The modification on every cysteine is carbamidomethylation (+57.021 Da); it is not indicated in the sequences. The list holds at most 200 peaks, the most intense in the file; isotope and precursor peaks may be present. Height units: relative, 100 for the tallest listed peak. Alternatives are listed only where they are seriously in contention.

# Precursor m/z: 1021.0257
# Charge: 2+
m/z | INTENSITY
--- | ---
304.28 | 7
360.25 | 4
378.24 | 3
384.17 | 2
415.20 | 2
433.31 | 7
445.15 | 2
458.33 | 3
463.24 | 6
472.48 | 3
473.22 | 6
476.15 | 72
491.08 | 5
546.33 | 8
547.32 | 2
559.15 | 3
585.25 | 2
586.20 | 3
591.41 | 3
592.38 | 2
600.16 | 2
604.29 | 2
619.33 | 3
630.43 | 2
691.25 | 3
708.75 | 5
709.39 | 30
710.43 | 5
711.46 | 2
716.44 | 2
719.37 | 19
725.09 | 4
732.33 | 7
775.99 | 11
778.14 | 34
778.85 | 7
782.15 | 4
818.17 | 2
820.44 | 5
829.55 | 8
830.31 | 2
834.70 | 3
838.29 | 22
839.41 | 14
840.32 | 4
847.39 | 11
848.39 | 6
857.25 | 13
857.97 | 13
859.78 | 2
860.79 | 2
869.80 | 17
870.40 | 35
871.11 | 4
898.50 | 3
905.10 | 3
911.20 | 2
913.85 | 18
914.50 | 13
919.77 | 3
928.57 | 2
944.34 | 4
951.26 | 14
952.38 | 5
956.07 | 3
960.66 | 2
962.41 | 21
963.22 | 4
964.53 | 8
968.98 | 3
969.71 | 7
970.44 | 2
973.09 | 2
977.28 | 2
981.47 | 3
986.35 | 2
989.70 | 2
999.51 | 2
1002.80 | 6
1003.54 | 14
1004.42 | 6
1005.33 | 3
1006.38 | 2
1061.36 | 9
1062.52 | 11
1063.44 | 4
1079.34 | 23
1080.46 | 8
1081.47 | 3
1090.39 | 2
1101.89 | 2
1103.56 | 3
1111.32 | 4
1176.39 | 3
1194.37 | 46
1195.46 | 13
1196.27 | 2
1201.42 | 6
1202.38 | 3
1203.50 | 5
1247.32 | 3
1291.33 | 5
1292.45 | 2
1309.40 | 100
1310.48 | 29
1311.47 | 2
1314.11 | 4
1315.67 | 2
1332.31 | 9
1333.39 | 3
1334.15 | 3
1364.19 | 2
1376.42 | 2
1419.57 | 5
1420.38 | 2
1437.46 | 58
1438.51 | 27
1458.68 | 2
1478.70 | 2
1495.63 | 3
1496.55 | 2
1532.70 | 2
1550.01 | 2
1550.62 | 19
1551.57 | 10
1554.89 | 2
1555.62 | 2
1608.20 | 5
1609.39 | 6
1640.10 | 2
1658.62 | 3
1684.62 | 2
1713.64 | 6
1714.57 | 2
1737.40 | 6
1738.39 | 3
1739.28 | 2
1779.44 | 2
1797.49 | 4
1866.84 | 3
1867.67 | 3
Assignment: ITLYLKDDQLEYLEER
Match probability: 99%
Modifications: none; Matched intensity: 53%; Bonds covered: 13 of 15; Neutral mass: 2040.037 Da; Stretches of unproven order: E11-Y12, L13-E14
Fragment assignments: 491.08: b4, 586.20: b5-H2O, 691.25: y5-H2O, 719.37: y11^2+, 732.33: b6, 775.99: y12^2+, 838.29: y6, 839.41: y6 13C, 847.39: b7, 848.39: b7 13C, 857.25: y13^2+, 869.80: b14^2+, 913.85: y14^2+, 944.34: b8-H2O, 951.26: y7, 952.38: y7 13C, 962.41: b8, 963.22: b8 13C, 964.53: y15^2+, 1061.36: y8-H2O, 1079.34: y8, 1080.46: y8 13C, 1090.39: b9, 1176.39: y9-H2O, 1194.37: y9, 1195.46: y9 13C, 1203.50: b10, 1291.33: y10-H2O, 1309.40: y10, 1310.48: y10 13C, 1419.57: y11-H2O, 1420.38: y11-H2O 13C, 1437.46: y11, 1438.51: y11 13C, 1495.63: b12, 1496.55: b12 13C, 1550.62: y12, 1551.57: y12 13C, 1713.64: y13, 1714.57: y13 13C, 1866.84: b15, 1867.67: b15 13C

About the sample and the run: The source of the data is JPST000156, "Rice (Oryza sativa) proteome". Organism: Oryza sativa. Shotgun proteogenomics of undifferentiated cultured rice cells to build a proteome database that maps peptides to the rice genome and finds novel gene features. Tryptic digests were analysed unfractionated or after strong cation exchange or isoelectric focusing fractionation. Experimental condition: material: undifferentiated cultured cells; extract: tryptic digest. Proteolytic enzyme: trypsin. The mass spectrometer used for acquisition was LTQ Orbitrap. Fragment tolerance: 0.5 m/z.